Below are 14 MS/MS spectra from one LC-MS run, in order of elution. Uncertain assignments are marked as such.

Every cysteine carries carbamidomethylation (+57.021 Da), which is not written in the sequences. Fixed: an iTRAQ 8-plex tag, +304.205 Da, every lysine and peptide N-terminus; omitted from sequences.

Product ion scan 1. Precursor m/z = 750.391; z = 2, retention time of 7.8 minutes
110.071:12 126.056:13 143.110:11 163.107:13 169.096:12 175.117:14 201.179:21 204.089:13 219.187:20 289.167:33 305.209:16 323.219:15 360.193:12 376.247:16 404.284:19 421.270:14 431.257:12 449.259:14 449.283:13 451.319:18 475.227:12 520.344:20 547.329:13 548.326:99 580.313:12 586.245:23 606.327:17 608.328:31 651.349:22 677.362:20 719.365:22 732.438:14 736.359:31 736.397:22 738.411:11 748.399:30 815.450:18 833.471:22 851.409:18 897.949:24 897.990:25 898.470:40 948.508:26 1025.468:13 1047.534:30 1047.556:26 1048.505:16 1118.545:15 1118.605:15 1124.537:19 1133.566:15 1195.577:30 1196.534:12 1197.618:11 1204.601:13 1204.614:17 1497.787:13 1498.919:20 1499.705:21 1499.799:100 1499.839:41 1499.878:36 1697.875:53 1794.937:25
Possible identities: {"AVTAATNYN[+0.9840]NR": 0.10, "AVTAATN[+0.9840]YNNR": 0.10, "AVTAATNYNN[+0.9840]R": 0.05}
Peak assignments under the best match: 175.117 [y1], 289.167 [y2], 376.247 [b1], 1025.468 [y9], 1124.537 [y10]

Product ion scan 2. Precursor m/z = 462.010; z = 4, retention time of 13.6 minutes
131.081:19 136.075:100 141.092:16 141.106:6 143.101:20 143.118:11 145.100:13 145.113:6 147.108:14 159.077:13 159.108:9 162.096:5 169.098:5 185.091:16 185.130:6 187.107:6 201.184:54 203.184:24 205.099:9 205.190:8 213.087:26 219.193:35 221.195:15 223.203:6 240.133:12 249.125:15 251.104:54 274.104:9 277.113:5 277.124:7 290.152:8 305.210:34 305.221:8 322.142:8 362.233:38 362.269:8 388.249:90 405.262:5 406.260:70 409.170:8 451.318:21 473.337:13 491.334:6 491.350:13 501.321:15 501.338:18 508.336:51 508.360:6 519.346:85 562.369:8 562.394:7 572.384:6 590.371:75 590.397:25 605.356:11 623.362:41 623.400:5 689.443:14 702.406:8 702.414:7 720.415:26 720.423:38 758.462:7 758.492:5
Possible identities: {"TLAVSAN[+0.9840]YPDGK": 0.85, "TLAVSANYPDGK picked at isotope +1": 0.10}
Peak assignments under the best match: 131.081 [internal SA-CO], 136.075 [imm(Y)], 159.077 [internal SA], 169.098 [internal VS-H2O], 185.091 [internal PD-CO], 185.130 [internal LA], 187.107 [internal VS], 213.087 [internal PD], 274.104 [internal SAN[+0.9840]], 305.210 [whole tag], 406.260 [b1], 451.318 [y1], 491.350 [a2], 501.338 [b2-H2O], 508.336 [y2], 519.346 [b2], 562.394 [a3], 590.371 [b3], 605.356 [y3-H2O], 623.362 [y3], 689.443 [b4], 702.406 [y4-H2O], 720.423 [y4], 758.462 [b5-H2O]

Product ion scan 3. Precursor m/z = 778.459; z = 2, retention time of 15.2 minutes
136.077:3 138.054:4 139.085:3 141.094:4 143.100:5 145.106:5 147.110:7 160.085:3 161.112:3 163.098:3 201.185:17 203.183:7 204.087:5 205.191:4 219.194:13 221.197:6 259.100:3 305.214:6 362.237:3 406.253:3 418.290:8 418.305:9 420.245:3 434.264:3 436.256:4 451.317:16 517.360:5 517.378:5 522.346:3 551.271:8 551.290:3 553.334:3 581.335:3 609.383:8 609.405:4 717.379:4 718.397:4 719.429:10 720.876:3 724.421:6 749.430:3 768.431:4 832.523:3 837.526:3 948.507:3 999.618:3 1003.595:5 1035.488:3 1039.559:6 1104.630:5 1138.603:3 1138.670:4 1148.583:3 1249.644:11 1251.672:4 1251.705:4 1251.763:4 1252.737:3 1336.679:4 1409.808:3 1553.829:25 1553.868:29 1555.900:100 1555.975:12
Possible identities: {"LVSDLN[+0.9840]SAK": 0.85}
Peak assignments: 305.214 [whole tag], 418.290 [b1], 451.317 [y1], 517.360 [b2], 522.346 [y2], 609.383 [y3], 719.429 [b4], 724.421 [y4], 832.523 [b5], 1039.559 [y7], 1138.603 [y8], 1555.900 [precursor]

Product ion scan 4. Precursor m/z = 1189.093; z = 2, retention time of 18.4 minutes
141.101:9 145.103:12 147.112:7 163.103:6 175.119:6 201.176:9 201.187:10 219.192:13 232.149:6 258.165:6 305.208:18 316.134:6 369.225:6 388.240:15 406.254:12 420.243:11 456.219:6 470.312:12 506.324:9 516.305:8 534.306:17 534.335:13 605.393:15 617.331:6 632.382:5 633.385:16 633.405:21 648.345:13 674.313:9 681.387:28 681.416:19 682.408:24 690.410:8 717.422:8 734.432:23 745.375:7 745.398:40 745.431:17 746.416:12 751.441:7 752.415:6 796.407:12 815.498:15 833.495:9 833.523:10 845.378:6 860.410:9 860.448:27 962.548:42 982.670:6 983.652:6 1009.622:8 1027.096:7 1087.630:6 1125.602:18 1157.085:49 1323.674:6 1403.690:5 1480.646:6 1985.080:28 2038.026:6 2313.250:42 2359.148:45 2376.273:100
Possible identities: {"TQVTVEYYNDN[+0.9840]GAM[+15.9949]VPVR": 0.95}
Peak assignments: 175.119 [y1], 305.208 [whole tag], 406.254 [b1], 470.312 [y4], 506.324 [a2], 516.305 [b2-H2O], 605.393 [a3], 633.385 [b3], 734.432 [b4], 745.398 [y7], 815.498 [b5-H2O], 833.495 [b5], 962.548 [b6], 1125.602 [b7], 1157.085 [precursor-CH4SO²⁺]

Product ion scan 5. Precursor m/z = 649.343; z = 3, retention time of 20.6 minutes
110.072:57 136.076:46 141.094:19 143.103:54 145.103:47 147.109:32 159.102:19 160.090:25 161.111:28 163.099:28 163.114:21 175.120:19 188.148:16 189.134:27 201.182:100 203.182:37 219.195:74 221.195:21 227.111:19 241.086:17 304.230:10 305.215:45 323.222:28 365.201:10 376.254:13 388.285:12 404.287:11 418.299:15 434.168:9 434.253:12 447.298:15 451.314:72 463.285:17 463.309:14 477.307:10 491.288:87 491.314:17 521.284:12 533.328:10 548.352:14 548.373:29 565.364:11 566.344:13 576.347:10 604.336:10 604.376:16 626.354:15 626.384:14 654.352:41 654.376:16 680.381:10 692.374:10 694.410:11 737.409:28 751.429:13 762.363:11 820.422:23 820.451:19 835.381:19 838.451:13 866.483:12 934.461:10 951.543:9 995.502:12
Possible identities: {"WYPSIEEGNN[+0.9840]K": 0.95, "WYPSIEEGN[+0.9840]NK": 0.05}
Peak assignments under the best match: 136.076 [imm(Y)], 451.314 [y1], 491.288 [b1], 566.344 [y2], 626.354 [a2], 654.352 [b2], 680.381 [y3], 737.409 [y4], 820.422 [b4-H2O], 838.451 [b4], 995.502 [y6]

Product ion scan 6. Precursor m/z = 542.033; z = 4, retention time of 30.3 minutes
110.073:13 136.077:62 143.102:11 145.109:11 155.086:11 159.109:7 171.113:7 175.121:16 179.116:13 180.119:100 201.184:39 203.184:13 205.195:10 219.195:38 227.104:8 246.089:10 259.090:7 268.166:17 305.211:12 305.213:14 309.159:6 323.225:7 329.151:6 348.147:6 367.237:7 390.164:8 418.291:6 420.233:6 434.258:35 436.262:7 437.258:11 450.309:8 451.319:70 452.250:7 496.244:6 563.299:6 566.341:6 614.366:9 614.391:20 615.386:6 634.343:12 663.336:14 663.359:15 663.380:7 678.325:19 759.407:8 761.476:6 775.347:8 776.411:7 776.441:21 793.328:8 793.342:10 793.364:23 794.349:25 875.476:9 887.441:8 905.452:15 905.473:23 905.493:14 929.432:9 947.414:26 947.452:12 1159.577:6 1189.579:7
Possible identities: {"EEDDPGLVMNFYK": 0.99}
Peak assignments: 136.077 [imm(Y)], 268.166 [internal PGL], 305.213 [whole tag], 367.237 [internal PGLV], 434.258 [b1], 451.319 [y1], 563.299 [b2], 614.391 [y2], 678.325 [b3], 775.347 [b4-H2O], 793.342 [b4], 875.476 [y4], 929.432 [b6-H2O], 947.414 [b6], 1159.577 [b8]

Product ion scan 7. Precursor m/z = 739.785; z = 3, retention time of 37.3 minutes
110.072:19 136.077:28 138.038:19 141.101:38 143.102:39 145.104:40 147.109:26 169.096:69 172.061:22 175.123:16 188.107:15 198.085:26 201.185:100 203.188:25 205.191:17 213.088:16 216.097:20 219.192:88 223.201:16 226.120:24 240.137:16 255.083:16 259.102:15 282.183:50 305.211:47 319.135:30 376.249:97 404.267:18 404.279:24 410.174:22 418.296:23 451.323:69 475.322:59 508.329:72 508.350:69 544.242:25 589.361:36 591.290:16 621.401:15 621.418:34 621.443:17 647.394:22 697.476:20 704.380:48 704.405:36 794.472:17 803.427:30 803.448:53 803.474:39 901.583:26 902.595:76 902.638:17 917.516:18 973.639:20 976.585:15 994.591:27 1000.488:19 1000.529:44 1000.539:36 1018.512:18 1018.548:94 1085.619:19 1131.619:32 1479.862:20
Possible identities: {"AVNN[+0.9840]VNTIIAPALIGK": 0.98}
Peak assignments: 282.183 [internal IAP], 305.211 [whole tag], 376.249 [b1], 451.323 [y1], 475.322 [b2], 508.329 [y2], 589.361 [b3], 621.418 [y3], 704.380 [b4], 803.448 [b5], 902.595 [y6], 917.516 [b6], 973.639 [y7], 1000.539 [b7-H2O], 1018.548 [b7], 1131.619 [b8]

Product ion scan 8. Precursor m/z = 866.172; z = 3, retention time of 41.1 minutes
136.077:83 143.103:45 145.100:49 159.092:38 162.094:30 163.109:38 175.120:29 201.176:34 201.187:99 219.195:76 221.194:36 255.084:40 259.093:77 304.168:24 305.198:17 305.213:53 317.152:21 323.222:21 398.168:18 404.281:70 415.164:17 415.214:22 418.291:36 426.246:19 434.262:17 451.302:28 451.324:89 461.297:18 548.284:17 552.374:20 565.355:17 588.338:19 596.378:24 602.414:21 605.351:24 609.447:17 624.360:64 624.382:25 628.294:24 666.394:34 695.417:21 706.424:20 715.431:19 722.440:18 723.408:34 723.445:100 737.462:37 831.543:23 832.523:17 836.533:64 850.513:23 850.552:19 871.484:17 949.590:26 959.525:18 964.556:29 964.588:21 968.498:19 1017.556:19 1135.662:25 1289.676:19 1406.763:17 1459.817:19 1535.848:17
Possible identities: {"VGYVIQGNN[+0.9840]GVAGIVLANTK": 0.85}
Peak assignments: 136.077 [imm(Y)], 305.213 [whole tag], 404.281 [b1], 451.324 [y1], 461.297 [b2], 552.374 [y2], 596.378 [a3], 624.360 [b3], 722.440 [y12-H2O²⁺], 723.445 [b4], 737.462 [y4], 832.523 [y5-H2O], 836.533 [b5], 850.513 [y5], 949.590 [y6], 964.588 [b6], 1135.662 [b8], 1289.676 [b10-H2O], 1406.763 [b11], 1459.817 [b12-H2O]

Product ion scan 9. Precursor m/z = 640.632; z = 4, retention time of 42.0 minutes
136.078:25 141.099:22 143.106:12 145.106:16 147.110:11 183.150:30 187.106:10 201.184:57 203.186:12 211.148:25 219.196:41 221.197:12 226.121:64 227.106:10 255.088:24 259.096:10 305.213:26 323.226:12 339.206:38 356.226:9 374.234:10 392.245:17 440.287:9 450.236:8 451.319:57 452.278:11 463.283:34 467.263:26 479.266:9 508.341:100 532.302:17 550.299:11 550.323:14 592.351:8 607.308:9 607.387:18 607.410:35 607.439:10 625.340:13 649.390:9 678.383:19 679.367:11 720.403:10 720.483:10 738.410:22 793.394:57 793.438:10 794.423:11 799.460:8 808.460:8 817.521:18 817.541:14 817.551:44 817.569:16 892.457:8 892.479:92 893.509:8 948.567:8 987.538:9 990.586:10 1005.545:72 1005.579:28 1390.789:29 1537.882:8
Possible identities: {"SASQN[+0.9840]VIPQLQSALPLVGK": 0.85, "SASQ[+0.9840]NVIPQLQSALPLVGK": 0.10}
Peak assignments under the best match: 305.213 [whole tag], 392.245 [b1], 451.319 [y1], 463.283 [b2], 467.263 [internal PQLQ], 508.341 [y2], 532.302 [b3-H2O], 550.323 [b3], 607.410 [y3], 678.383 [b4], 720.483 [y4], 793.394 [b5], 817.541 [y5], 892.457 [b6], 987.538 [b7-H2O], 1005.545 [b7], 1005.579 [y16²⁺]

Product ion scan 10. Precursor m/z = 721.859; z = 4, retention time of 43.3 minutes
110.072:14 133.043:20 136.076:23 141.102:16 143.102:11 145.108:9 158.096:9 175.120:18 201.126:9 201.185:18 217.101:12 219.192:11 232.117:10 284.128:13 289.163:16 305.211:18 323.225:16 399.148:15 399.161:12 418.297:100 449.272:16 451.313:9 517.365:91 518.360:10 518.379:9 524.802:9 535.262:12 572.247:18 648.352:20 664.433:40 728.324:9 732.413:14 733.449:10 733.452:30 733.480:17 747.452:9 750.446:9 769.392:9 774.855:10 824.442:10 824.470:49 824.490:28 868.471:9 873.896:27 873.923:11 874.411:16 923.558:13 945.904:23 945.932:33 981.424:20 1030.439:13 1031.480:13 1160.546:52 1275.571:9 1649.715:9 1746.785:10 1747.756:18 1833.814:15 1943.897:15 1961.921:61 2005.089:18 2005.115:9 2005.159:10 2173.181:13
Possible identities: {"LVFCVAGSPTCLDIGRFDN[-17.0265]GEGGR": 0.70}
Peak assignments: 133.043 [imm(C(cam))], 175.120 [y1], 289.163 [y3], 305.211 [whole tag], 418.297 [b1], 517.365 [b2], 572.247 [y6], 664.433 [b3], 774.855 [y14²⁺], 824.470 [b4], 873.896 [y16²⁺], 945.932 [y18²⁺], 981.424 [y19²⁺], 1030.439 [y10-NH3], 1160.546 [y11], 1275.571 [y12], 1649.715 [y15], 1746.785 [y16], 1833.814 [y17], 1943.897 [y19-H2O]

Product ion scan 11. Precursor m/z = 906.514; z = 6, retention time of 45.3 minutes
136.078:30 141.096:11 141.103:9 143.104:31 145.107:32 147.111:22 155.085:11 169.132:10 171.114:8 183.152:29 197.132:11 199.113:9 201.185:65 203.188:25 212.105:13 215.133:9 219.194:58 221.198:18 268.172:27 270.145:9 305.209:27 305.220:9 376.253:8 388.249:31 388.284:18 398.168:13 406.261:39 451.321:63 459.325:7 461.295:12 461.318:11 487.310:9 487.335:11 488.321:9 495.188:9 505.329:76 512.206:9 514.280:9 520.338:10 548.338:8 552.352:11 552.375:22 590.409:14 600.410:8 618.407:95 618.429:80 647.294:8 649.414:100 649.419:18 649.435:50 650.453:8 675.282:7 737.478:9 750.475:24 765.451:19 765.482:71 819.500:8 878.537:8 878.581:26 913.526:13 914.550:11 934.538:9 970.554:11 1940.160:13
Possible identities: {"TVLFLQN[+0.9840]DGTLKPVAIELSKPNPQGDNYGPISTVYTPTK": 0.60, "TVLFLQNDGTLKPVAIELSKPNPQGDNYGPISTVYTPTK picked at isotope +1": 0.10, "TVLFLQ[+0.9840]NDGTLKPVAIELSKPNPQGDNYGPISTVYTPTK": 0.05}
Peak assignments under the best match: 136.078 [imm(Y)], 268.172 [y2-NH3²⁺], 398.168 [internal PQGD], 406.261 [b1], 451.321 [y1], 487.310 [b2-H2O], 505.329 [b2], 552.375 [y2], 590.409 [a3], 600.410 [b3-H2O], 618.407 [b3], 649.419 [y3], 750.475 [y4], 765.482 [b4], 878.581 [b5], 913.526 [y5], 970.554 [b12²⁺], 1940.160 [b12]

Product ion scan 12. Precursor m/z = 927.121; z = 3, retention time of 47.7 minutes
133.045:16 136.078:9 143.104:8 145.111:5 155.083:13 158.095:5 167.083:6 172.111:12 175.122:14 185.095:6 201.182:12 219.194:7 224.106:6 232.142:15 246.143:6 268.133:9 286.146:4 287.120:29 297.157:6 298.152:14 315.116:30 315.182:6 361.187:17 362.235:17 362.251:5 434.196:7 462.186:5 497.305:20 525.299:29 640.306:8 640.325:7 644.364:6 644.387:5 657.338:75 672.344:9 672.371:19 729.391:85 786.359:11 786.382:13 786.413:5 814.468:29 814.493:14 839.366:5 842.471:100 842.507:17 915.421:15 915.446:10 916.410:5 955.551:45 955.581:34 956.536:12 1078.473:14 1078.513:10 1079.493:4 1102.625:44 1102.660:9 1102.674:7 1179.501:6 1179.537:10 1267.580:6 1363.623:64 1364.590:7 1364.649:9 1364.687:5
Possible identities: {"GYFGLIFPGCPSTYEEPAQQ[+0.9840]GR": 0.95}
Peak assignments: 133.045 [imm(C(cam))], 136.078 [imm(Y)], 155.083 [internal PG], 158.095 [y1-NH3], 167.083 [internal PS-H2O], 175.122 [y1], 185.095 [internal PS], 232.142 [y2], 297.157 [internal PAQ], 315.116 [internal PGC], 361.187 [y3], 362.235 [b1], 462.186 [internal FPGC], 497.305 [a2], 525.299 [b2], 640.306 [y6-NH3], 644.364 [a3], 657.338 [y6], 672.371 [b3], 729.391 [b4], 786.382 [y7], 839.366 [y15²⁺], 842.471 [b5], 915.421 [y8], 955.551 [b6], 1078.473 [y9], 1102.625 [b7], 1179.537 [y10], 1363.623 [y12]

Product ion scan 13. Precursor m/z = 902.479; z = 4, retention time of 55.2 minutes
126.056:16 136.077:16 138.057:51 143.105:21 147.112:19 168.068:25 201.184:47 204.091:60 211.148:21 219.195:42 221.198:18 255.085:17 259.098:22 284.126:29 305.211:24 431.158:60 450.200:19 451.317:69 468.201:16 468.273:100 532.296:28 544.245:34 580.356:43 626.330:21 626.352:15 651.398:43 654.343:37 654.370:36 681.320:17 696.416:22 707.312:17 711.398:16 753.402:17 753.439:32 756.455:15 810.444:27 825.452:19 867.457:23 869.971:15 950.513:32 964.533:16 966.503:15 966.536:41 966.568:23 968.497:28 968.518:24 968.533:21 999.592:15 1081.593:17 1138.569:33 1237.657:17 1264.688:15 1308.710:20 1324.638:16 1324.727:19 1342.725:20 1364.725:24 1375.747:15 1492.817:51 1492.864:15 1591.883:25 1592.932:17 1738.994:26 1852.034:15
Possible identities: {"YWVNTLSSSPLLGN[+0.9840]GDYVAGQISDLAEK": 0.65, "YWVNTLSSSPLLGNGDYVAGQISDLAEK picked at isotope +1": 0.25}
Peak assignments under the best match: 136.077 [imm(Y)], 305.211 [whole tag], 451.317 [y1], 468.273 [b1], 580.356 [y2], 626.352 [a2], 651.398 [y3], 654.343 [b2], 867.457 [b4], 950.513 [b5-H2O], 966.536 [y6], 968.518 [b5], 1081.593 [b6], 1237.657 [b8-H2O], 1264.688 [y9]

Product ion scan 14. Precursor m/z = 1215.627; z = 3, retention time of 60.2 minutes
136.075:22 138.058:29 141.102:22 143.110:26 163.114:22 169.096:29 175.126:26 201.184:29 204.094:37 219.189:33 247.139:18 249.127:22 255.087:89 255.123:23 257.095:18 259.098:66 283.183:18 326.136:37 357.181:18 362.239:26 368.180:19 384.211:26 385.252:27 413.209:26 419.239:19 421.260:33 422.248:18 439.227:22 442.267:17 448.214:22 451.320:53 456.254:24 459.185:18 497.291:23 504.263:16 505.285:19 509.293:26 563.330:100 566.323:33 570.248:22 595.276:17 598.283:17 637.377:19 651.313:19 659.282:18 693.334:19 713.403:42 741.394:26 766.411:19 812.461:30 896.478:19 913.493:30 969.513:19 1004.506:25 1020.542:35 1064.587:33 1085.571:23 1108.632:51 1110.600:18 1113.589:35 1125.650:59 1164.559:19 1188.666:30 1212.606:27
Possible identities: {"GFGFVTFQTAEDVEAALNAMN[+0.9840]GVEIEGRPLR picked at isotope +1": 0.70}
Peak assignments: 362.239 [b1], 385.252 [y3], 509.293 [b2], 563.330 [y10²⁺], 566.323 [b3], 713.403 [b4], 812.461 [b5], 913.493 [b6], 1020.542 [y19²⁺], 1108.632 [y10-NH3], 1125.650 [y10]

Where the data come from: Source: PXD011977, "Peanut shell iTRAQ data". Sample organism: Arachis hypogaea. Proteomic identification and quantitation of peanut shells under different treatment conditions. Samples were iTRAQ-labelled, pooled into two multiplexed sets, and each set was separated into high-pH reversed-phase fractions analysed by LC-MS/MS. Recorded for this sample: run type: fraction series; material: shell; extract: high-pH reversed-phase peptide fraction; itraq channels: mixed treatment conditions. Digestion was done with trypsin. Spectra were acquired on TripleTOF 5600.